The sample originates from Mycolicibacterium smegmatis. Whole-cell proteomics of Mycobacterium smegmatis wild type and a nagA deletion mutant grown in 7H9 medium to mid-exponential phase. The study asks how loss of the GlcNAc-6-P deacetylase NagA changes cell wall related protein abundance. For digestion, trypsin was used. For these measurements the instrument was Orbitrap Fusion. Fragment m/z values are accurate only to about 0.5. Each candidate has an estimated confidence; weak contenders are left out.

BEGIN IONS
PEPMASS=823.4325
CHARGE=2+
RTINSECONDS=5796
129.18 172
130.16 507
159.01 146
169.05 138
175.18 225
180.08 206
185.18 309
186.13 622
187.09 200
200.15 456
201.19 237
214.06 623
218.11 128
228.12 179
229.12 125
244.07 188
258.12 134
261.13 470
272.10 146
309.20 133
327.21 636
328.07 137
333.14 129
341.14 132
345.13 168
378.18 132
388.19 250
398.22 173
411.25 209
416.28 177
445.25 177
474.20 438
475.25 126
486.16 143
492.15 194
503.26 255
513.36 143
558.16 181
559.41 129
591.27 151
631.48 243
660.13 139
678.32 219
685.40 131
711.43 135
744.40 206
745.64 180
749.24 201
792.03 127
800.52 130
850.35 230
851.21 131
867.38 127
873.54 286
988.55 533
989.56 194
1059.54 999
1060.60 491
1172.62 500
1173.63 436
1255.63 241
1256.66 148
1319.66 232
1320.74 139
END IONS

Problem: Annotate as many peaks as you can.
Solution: 175.18 [y1], 416.28 [y4], 503.26 [y5], 631.48 [y6], 744.40 [y7], 873.54 [y8], 988.55 [y9], 1059.54 [y10], 1172.62 [y11], 1319.66 [y12], 214.06 [b2], 327.21 [b3], 474.20 [b4], 228.12 [y2-H2O], 341.14 [y3-H2O], 398.22 [y4-H2O], 309.20 [b3-H2O], 186.13 [a2], 559.41 [a5], 475.25 [b4 M+1], 989.56 [y9 M+1], 1060.60 [y10 M+1], 1173.63 [y11 M+1], 1320.74 [y12 M+1]

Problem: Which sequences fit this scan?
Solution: NVLM[Oxidation]IADEIQSGLAR
Reliability: very high, 99%
Also possible: none close

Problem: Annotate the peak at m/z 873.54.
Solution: The m/z 873.54 peak is y8, meaning the last 8 residues (EIQSGLAR), charge 1+.

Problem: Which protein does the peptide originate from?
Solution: ornithine aminotransferase (MSMEI_1378, I7G3X8), residues 247 to 261; it is shared, with other genes numbering 1.